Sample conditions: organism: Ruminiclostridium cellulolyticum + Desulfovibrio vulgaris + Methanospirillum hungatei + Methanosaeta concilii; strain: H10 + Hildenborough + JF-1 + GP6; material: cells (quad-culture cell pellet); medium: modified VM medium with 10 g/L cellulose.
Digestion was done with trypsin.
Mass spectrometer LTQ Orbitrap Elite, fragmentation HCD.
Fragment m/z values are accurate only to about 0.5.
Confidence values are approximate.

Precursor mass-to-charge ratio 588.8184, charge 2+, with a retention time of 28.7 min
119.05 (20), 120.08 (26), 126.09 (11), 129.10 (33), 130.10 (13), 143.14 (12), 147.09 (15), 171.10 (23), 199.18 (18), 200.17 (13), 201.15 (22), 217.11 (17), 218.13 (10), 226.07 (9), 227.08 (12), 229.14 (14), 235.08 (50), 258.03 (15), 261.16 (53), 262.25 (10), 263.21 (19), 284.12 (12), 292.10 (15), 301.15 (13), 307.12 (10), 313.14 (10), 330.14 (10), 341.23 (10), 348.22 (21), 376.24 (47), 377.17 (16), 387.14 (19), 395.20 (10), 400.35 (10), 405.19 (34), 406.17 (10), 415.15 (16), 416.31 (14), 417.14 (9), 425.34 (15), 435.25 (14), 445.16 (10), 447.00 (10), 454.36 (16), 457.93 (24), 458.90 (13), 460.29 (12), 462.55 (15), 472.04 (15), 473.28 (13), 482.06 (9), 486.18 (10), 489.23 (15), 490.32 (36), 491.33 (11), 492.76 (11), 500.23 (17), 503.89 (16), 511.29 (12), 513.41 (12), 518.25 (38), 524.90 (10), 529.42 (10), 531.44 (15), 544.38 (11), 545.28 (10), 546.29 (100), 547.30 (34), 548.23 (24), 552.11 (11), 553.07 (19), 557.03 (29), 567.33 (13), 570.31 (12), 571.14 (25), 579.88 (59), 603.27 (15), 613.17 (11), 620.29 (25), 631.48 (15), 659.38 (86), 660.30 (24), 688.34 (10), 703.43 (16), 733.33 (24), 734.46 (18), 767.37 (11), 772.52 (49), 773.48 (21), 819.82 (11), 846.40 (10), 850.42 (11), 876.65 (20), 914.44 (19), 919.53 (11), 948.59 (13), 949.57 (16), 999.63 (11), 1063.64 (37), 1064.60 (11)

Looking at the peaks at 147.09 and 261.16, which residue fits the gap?
The peaks are 114.07 apart, matching asparagine (N) with residue mass 114.04.

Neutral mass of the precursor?
1175.622 Da, which is the difference m/z − 1.00728 multiplied by 2.

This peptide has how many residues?
11 residues long.

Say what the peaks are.
y1 147.09
y2 261.16
y3 376.24
y4 489.23
y5 546.29
y6 659.38
y7 772.52
y8 919.53
y8(2+) 460.29
y9(2+) 503.89
y10 1063.64
b2 171.10
b4 405.19
b5 518.25
b7 688.34
y1-H2O 129.10
b4-H2O 387.14
b5-H2O 500.23
a2 143.14
prec-H2O(2+) 579.88
b4 13C 406.17
y5 13C 547.30
y6 13C 660.30
y7 13C 773.48
y10 13C 1064.60

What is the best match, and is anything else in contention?
LGSM[Oxidation]IIGIDNK, probability 99%

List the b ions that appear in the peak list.
b2, b4, b5 and b7.